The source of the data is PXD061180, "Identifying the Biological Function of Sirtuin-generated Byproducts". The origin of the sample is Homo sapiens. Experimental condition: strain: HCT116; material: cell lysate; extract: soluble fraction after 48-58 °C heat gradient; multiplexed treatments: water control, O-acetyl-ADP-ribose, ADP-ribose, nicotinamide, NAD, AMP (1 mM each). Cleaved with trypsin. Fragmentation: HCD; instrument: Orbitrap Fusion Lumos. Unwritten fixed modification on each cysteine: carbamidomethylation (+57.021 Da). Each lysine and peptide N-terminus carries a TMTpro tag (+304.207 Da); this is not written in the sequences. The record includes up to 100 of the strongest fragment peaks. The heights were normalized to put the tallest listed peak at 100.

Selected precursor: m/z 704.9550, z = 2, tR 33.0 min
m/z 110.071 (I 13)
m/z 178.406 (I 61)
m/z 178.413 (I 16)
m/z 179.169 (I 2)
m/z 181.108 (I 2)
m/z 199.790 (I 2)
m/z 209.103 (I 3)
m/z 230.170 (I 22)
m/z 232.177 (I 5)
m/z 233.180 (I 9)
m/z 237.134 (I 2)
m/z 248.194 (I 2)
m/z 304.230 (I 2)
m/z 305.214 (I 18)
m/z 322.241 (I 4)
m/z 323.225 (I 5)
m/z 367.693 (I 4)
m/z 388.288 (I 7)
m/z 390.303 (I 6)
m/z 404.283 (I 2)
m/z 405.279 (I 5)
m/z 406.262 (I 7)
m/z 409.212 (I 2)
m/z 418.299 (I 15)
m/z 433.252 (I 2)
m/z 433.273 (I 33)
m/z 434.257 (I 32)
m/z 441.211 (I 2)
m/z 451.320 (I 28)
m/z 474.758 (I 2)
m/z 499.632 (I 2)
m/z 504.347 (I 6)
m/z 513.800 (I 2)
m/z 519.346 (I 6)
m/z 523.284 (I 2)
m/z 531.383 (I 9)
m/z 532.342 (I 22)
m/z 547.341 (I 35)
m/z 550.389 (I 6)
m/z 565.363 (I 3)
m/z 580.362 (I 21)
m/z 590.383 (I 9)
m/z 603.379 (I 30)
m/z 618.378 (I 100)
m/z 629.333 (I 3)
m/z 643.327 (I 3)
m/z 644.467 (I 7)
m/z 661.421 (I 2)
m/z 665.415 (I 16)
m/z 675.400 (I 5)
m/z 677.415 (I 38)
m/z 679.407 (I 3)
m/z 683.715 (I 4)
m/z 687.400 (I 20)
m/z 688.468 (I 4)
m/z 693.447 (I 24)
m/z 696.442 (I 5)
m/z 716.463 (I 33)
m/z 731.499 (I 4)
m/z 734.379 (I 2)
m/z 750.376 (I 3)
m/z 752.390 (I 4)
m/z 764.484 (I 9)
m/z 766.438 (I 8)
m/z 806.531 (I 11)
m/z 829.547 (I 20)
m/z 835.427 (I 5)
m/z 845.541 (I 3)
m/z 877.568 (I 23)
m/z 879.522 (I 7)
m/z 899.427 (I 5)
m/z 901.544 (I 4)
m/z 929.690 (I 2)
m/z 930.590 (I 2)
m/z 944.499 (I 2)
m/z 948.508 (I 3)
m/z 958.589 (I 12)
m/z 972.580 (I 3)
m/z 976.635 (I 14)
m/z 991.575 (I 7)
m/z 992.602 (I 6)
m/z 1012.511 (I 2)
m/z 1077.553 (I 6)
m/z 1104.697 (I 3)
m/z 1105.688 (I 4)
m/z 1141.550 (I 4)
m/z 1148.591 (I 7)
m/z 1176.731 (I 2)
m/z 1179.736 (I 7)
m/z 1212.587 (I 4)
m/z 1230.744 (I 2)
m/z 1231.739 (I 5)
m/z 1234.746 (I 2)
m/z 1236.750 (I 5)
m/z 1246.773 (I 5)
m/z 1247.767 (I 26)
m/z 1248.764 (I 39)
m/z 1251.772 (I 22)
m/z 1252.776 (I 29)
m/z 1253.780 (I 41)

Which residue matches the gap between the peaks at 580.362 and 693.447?
Spacing 113.085 -> leucine or isoleucine (L/I), residue mass 113.084.

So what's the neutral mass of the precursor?
Result 1407.895 Da; calc: (m/z − 1.00728) × 2.

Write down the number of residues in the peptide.
Peptide length = 7 residues.

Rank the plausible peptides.
QVAIIEK
How sure: 0.99

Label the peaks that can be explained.
451.320: y1; 580.362: y2; 693.447: y3; 806.531: y4; 877.568: y5; 976.635: y6; 433.273: b1; 532.342: b2; 603.379: b3; 716.463: b4; 829.547: b5; 958.589: b6; 405.279: a1; 504.347: a2; 688.468: a4; 930.590: a6; 696.442: parent-NH3(2+); 305.214: whole tag